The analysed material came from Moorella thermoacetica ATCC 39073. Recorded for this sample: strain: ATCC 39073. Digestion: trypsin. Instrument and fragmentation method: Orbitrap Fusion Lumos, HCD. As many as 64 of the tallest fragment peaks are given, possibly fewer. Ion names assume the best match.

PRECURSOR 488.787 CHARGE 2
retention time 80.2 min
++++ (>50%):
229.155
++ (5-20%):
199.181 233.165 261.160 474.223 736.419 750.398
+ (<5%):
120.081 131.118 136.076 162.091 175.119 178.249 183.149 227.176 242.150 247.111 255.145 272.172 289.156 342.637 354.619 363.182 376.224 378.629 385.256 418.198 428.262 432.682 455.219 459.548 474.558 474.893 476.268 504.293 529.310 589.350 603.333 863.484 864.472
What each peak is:
  750.398 y6
  199.181 a2
  603.333 y5
  227.176 b2
  120.081 imm. F
  863.484 y7
  247.111 y2
Best candidate: IIFSLRPM
Probability: 0.70
Also possible: something else (confidence 0.30)